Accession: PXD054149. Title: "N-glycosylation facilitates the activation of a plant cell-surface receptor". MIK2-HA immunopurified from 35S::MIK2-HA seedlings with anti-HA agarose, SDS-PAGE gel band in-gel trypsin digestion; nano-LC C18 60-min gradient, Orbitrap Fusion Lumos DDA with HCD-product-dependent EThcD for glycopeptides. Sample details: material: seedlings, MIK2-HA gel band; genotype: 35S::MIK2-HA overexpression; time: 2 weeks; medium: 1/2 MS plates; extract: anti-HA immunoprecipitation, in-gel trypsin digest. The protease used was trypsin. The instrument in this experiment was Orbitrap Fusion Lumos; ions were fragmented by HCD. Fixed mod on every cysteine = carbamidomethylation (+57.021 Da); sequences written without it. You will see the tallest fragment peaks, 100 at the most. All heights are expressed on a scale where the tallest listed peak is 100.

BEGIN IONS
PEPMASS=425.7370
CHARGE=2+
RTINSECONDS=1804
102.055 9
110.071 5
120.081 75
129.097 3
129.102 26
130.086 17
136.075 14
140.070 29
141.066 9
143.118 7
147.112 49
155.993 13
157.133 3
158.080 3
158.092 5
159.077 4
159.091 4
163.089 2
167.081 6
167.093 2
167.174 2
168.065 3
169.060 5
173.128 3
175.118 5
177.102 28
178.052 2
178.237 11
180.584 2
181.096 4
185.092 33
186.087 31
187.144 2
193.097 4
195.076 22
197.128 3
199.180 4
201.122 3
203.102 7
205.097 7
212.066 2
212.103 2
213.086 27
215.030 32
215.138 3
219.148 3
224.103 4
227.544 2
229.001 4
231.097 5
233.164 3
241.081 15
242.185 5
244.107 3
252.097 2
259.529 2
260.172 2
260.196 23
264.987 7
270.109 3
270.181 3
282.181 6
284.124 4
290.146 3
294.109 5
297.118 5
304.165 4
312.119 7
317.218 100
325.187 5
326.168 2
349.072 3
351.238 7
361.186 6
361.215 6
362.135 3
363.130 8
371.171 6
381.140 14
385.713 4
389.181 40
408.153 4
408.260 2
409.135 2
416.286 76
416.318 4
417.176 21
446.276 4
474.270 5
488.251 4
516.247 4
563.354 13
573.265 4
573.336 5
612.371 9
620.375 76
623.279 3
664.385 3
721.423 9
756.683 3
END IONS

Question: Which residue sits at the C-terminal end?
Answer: Lysine, written K.

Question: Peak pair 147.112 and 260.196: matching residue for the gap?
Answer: Observed 113.084, residue mass 113.084, matched to leucine or isoleucine (L/I).

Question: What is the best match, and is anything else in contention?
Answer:
#1 ETGFVGLK, 0.99

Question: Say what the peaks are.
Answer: 102.055 a1; 120.081 immonium F; 129.102 y1-18; 130.086 y1-17; 141.066 int(TG-18); 147.112 y1; 159.077 int(TG); 177.102 int(GF-28); 203.102 a2; 205.097 int(GF); 213.086 b2-18; 231.097 b2; 242.185 y2-18; 260.196 y2; 270.109 b3-18; 270.181 int(VGL); 282.181 y5^2; 304.165 int(GFV); 317.218 y3; 361.186 int(GFVG); 361.215 y7^2; 416.286 y4; 417.176 b4-18; 516.247 b5-18; 563.354 y5; 573.265 b6-18; 620.375 y6; 721.423 y7

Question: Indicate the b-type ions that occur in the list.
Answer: b2.

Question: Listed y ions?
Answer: y1, y2, y3, y4, y5, y6 and y7.

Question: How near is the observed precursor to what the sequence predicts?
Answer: With a calculated m/z of 425.7371, the error comes to -0.2 ppm.